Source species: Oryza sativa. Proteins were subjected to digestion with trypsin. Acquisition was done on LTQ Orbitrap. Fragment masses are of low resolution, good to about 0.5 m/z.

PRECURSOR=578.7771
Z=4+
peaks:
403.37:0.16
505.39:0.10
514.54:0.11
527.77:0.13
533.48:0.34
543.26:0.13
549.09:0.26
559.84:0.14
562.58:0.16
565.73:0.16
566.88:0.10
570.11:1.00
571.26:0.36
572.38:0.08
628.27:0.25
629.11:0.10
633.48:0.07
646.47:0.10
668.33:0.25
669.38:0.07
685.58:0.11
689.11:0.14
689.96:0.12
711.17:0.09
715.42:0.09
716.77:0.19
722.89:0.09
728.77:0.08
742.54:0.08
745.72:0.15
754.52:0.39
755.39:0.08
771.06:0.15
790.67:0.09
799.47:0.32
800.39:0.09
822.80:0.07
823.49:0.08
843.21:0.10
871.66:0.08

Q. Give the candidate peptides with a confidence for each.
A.
* RLWDGSGGNNHAIEHYEQTK, probability 99%

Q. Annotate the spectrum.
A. 403.37 = y6^2, 505.39 = y4, 533.48 = y14^3, 559.84 = y9^2, 628.27 = b5 or y10^2, 633.48 = b12^2, 668.33 = y5, 669.38 = y5 M+1, 685.58 = y11^2, 715.42 = b6, 742.54 = y12^2, 754.52 = b14^2, 771.06 = y13^2, 799.47 = y14^2, 822.80 = b15^2, 843.21 = y15^2, 871.66 = y16^2

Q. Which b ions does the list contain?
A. b6, b12, b14 and b15.

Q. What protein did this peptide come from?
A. Ubiquitin carboxyl-terminal hydrolase (Os01g0177200, Q0JQ79), residues 206 to 225.